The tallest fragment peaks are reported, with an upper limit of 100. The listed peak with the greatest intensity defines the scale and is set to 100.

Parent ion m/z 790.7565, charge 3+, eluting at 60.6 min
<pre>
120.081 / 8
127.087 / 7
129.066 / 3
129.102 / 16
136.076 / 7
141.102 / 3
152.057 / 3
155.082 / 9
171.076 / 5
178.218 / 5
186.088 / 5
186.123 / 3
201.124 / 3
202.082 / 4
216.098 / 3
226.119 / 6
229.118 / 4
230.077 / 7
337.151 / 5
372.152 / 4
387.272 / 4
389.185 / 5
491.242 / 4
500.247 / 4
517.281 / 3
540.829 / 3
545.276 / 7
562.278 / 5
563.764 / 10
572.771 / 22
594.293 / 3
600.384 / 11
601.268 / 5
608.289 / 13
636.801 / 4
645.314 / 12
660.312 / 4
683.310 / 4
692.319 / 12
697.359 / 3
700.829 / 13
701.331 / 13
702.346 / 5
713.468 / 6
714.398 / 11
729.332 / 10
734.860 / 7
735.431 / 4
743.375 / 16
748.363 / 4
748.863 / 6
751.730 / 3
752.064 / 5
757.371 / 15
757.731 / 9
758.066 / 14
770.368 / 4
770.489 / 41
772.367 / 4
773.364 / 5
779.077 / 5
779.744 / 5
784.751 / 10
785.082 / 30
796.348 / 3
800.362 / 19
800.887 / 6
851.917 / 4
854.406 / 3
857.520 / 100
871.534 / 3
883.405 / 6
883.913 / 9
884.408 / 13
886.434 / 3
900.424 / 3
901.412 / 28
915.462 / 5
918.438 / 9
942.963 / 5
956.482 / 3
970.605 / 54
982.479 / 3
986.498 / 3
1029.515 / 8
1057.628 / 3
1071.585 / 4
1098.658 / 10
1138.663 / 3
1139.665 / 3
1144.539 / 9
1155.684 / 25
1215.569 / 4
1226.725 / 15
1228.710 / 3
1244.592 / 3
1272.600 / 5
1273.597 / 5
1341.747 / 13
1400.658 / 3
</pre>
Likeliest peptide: NDSQRQATKDAGQISGLNVLRV (confidence 0.99)
Modifications: none
Theoretical neutral mass: 2369.2411 Da
Precursor error: +2.8 ppm
Explained intensity: 68%
Bond coverage: 16 of 21
Protein's organism: Homo sapiens
Precursor neutral mass: 2369.248 Da
Order not shown by the fragments: N1-D2, S3-R5, L20-V22
Fragment ions: y3 +LRV at 387.27 | y5 +NV at 600.38 | y6 +L at 713.47 | y7 +G at 770.49 | y8 +S at 857.52 | y9 +I at 970.61 | y10 +Q at 1098.66 | y11 +G at 1155.68 | y12 +A at 1226.73 | y13 +D at 1341.75 | y14^2 +K at 735.43 | y20^3 at 714.40 | b2 +ND at 230.08 | b5 +SQR at 601.27 | b6 +Q at 729.33 | b7 +A at 800.36 | b8 +T at 901.41 | b9 +K at 1029.52 | b10 +D at 1144.54 | b10^2 at 572.77 | b11 +A at 1215.57 | b11^2 at 608.29 | b12 +G at 1272.60 | b12^2 at 636.80 | b13 +Q at 1400.66 | b13^2 at 700.83 | b14^2 +I at 757.37 | b15^2 +S at 800.89 | b18^2 +GLN at 942.96 | y10-H2O^2 at 540.83 | y11-NH3 at 1138.66 | b8-H2O at 883.41 | b10-H2O^2 at 563.76 | b13-NH3^2 at 692.32 | b14-H2O^2 at 748.36 | b14-NH3^2 at 748.86 | a2 at 202.08 | a6 at 701.33 | a7 at 772.37 | a12 at 1244.59 | precursor-H2O^3 at 784.75 | precursor-NH3^3 at 785.08 | AG internal at 129.07 | GQ internal at 186.09 | IS internal at 201.12 | SQ internal at 216.10 | DAGQ internal at 372.15 | y11-NH3 isotope at 1139.67 | b12 isotope at 1273.60

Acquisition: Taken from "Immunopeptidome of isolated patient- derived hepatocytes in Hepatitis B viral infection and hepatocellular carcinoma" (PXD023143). The material is from Homo sapiens. Sample details: extract: HLA-I bound peptides (immunoprecipitation). The peptides went into the measurement without being digested by a protease. Fragment spectra were generated by HCD and measured on Orbitrap Fusion Lumos.